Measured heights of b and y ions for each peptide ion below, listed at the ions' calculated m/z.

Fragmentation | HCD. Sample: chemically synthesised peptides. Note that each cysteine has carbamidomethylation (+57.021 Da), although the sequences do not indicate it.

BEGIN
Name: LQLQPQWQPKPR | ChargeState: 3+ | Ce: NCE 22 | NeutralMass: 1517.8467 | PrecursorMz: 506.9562
m/e & Height & ion \\
242.150 & 47 & b2 \\
249.163 & 1 & y4^2+ \\
272.172 & 1 & y2 \\
355.234 & 8 & b3 \\
497.319 & 5 & y4 \\
518.788 & 76 & y8^2+ \\
582.817 & 17 & y9^2+ \\
625.378 & 1 & y5 \\
639.359 & 100 & y10^2+ \\
703.389 & 6 & y11^2+ \\
811.457 & 1 & y6 \\
1036.569 & 5 & y8 \\
END

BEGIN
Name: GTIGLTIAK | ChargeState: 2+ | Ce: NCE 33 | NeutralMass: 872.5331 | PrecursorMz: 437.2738
m/e & Height & ion \\
147.113 & 12 & y1 \\
159.076 & 17 & b2 \\
218.150 & 30 & y2 \\
272.160 & 25 & b3 \\
329.182 & 3 & b4 \\
331.234 & 16 & y3 \\
358.239 & 4 & y7^2+ \\
432.282 & 22 & y4 \\
545.366 & 13 & y5 \\
602.387 & 100 & y6 \\
715.471 & 24 & y7 \\
END

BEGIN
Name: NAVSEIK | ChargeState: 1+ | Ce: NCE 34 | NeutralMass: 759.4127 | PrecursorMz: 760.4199
m/e & Height & ion \\
147.113 & 15 & y1 \\
186.087 & 44 & b2 \\
260.197 & 46 & y2 \\
285.156 & 100 & b3 \\
372.188 & 17 & b4 \\
389.239 & 17 & y3 \\
476.271 & 86 & y4 \\
501.230 & 42 & b5 \\
575.340 & 28 & y5 \\
614.314 & 18 & b6 \\
646.377 & 9 & y6 \\
END

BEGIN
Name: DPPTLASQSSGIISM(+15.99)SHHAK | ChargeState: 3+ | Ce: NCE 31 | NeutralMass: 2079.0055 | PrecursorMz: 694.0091
m/e & Height & ion \\
104.051 & 1 & imm M \\
147.113 & 26 & y1 \\
213.087 & 53 & b2 \\
218.150 & 6 & y2 \\
310.140 & 7 & b3 \\
355.209 & 17 & y3 \\
407.187 & 7 & y7^2+ \\
411.187 & 15 & b4 \\
463.729 & 7 & y8^2+ \\
492.268 & 4 & y4 \\
524.271 & 6 & b5 \\
579.300 & 15 & y5 \\
595.309 & 15 & b6 \\
635.814 & 6 & y12^2+ \\
682.341 & 7 & b7 \\
726.335 & 6 & y6 \\
743.359 & 35 & y14^2+ \\
778.878 & 42 & y15^2+ \\
813.367 & 50 & y7 \\
835.420 & 25 & y16^2+ \\
885.944 & 15 & y17^2+ \\
926.451 & 44 & y8 \\
934.470 & 100 & y18^2+ \\
967.457 & 4 & b19^2+ \\
1039.535 & 7 & y9 \\
1096.557 & 14 & y10 \\
1183.589 & 6 & y11 \\
END

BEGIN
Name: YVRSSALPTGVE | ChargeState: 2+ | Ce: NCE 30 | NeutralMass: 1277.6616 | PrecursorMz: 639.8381
m/e & Height & ion \\
148.060 & 28 & y1 \\
247.129 & 10 & y2 \\
263.139 & 2 & b2 \\
304.150 & 4 & y3 \\
389.216 & 2 & b7^2+ \\
405.198 & 3 & y4 \\
419.240 & 2 & b3 \\
437.743 & 4 & b8^2+ \\
488.267 & 3 & b9^2+ \\
502.251 & 50 & y5 \\
516.777 & 12 & b10^2+ \\
566.311 & 4 & b11^2+ \\
593.304 & 1 & b5 \\
615.335 & 3 & y6 \\
664.341 & 10 & b6 \\
777.425 & 100 & b7 \\
975.526 & 12 & b9 \\
1016.537 & 2 & y10 \\
1032.547 & 45 & b10 \\
1131.616 & 7 & b11 \\
END

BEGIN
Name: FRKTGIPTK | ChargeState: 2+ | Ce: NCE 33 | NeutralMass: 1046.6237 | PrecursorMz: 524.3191
m/e & Height & ion \\
147.113 & 32 & y1 \\
248.160 & 20 & y2 \\
304.177 & 4 & b2 \\
345.213 & 80 & y3 \\
400.742 & 8 & b7^2+ \\
451.266 & 10 & b8^2+ \\
515.319 & 32 & y5 \\
533.319 & 4 & b4 \\
590.341 & 10 & b5 \\
703.425 & 100 & b6 \\
901.525 & 15 & b8 \\
END

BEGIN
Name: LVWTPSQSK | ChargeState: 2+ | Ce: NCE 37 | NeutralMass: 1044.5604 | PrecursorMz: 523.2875
m/e & Height & ion \\
147.113 & 2 & y1 \\
213.160 & 15 & b2 \\
234.145 & 6 & y2 \\
273.648 & 4 & y5^2+ \\
362.203 & 7 & y3 \\
399.239 & 1 & b3 \\
449.235 & 13 & y4 \\
500.287 & 2 & b4 \\
546.288 & 100 & y5 \\
647.336 & 24 & y6 \\
833.415 & 19 & y7 \\
932.484 & 2 & y8 \\
END

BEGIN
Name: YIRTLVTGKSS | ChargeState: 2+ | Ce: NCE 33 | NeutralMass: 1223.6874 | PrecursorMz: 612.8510
m/e & Height & ion \\
106.050 & 3 & y1 \\
193.082 & 20 & y2 \\
277.155 & 3 & b2 \\
321.177 & 14 & y3 \\
378.198 & 10 & y4 \\
424.255 & 2 & b7^2+ \\
433.256 & 11 & b3 \\
452.766 & 1 & b8^2+ \\
474.777 & 2 & y9^2+ \\
479.246 & 12 & y5 \\
516.814 & 9 & b9^2+ \\
531.319 & 2 & y10^2+ \\
534.303 & 4 & b4 \\
560.330 & 100 & b10^2+ \\
578.314 & 3 & y6 \\
647.388 & 22 & b5 \\
746.456 & 76 & b6 \\
792.446 & 2 & y8 \\
847.504 & 54 & b7 \\
904.525 & 81 & b8 \\
948.547 & 5 & y9 \\
1032.620 & 28 & b9 \\
END

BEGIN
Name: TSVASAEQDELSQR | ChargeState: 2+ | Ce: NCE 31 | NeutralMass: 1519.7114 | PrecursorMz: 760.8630
m/e & Height & ion \\
175.119 & 30 & y1 \\
189.087 & 36 & b2 \\
288.155 & 35 & b3 \\
303.178 & 10 & y2 \\
359.193 & 14 & b4 \\
390.210 & 39 & y3 \\
438.215 & 1 & y7^2+ \\
446.225 & 4 & b5 \\
503.294 & 21 & y4 \\
517.262 & 2 & b6 \\
581.770 & 2 & y10^2+ \\
617.289 & 3 & y11^2+ \\
632.336 & 34 & y5 \\
646.304 & 2 & b7 \\
747.363 & 36 & y6 \\
875.422 & 48 & y7 \\
1004.464 & 64 & y8 \\
1075.501 & 58 & y9 \\
1162.533 & 100 & y10 \\
1233.571 & 74 & y11 \\
1332.639 & 9 & y12 \\
END

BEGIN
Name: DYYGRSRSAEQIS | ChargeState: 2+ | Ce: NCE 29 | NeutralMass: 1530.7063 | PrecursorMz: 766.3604
m/e & Height & ion \\
219.134 & 3 & y2 \\
279.098 & 4 & b2 \\
449.712 & 2 & b7^2+ \\
493.228 & 2 & b8^2+ \\
528.747 & 1 & b9^2+ \\
545.784 & 1 & y10^2+ \\
593.268 & 17 & b10^2+ \\
627.315 & 3 & y11^2+ \\
655.283 & 2 & b5 \\
657.297 & 12 & b11^2+ \\
708.847 & 100 & y12^2+ \\
713.839 & 17 & b12^2+ \\
877.437 & 3 & y8 \\
END